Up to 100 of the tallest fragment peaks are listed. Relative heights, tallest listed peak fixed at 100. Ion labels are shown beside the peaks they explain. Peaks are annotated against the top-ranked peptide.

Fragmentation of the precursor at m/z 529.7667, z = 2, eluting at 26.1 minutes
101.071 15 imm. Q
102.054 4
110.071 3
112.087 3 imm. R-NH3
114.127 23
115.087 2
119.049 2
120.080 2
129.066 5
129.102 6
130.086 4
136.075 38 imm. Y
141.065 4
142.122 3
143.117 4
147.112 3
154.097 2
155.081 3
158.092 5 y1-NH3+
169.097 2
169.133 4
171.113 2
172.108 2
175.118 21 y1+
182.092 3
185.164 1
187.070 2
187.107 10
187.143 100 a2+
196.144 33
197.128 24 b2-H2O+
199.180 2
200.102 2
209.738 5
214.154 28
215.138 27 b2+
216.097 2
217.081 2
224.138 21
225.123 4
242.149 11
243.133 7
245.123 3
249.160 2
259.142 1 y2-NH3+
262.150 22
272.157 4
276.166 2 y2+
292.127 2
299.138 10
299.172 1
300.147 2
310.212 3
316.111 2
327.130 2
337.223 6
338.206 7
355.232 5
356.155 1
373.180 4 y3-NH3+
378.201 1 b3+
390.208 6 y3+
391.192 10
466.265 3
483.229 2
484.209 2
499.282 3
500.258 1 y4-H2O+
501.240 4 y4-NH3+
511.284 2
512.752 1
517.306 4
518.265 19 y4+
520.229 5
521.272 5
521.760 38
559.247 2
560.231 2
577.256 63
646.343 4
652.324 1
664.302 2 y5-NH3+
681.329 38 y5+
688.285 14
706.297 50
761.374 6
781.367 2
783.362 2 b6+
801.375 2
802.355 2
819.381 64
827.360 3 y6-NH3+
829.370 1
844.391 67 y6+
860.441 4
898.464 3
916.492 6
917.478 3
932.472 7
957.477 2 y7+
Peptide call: TLYYQNTR, secure, 99%
Modified residues: none
Elemental formula: C47H71N13O15
Error: -0.4 ppm
Share of listed intensity explained: 39%
Measured neutral mass: 1057.519 Da
Order not shown by the fragments: none

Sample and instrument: enzyme=trypsin. These spectra were measured on Q Exactive HF-X.